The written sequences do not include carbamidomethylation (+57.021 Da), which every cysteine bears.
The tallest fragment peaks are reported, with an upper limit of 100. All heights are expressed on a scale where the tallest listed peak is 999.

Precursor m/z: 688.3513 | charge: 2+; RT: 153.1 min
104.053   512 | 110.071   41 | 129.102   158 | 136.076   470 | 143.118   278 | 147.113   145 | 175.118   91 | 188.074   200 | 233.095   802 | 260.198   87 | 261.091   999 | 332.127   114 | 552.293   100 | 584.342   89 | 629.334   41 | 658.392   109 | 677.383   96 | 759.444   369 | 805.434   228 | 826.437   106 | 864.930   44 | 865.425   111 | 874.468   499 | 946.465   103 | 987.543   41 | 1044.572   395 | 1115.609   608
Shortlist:
- MEAGLDTGPMLLK (0.99)
Modifications: none; Chemical formula: C59H102N14O19S2; Calculated monoisotopic mass: 1374.6887 Da; Precursor mass error: -0.5 ppm; Bond coverage: 8 of 12; From protein: Methionyl-tRNA formyltransferase (fmt, Q88RR2); Location: 138-150; Stretches of unproven order: M1-E2, G8-L11
What each peak is: 104.053: imm(M), 129.102: y1-H2O+, 147.113: y1+, 233.095: a2+, 260.198: y2+, 261.091: b2+, 332.127: b3+, 584.342: y5-NH3+, 658.392: y6+, 759.444: y7+, 874.468: y8+, 987.543: y9+, 1044.572: y10+, 1115.609: y11+

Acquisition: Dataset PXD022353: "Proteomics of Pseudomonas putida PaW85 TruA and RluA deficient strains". The sample is from Pseudomonas putida KT2440. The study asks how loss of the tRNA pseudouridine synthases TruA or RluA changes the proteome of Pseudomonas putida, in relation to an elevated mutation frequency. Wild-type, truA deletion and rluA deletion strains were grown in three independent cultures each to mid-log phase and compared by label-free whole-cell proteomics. Experimental condition: strain: PaW85 (KT2440 isogenic); material: whole cells; genotype: wild type; medium: M9 glucose + casamino acids; time: mid-log phase. Protease for the digest: trypsin. For these measurements the instrument was LTQ Orbitrap XL.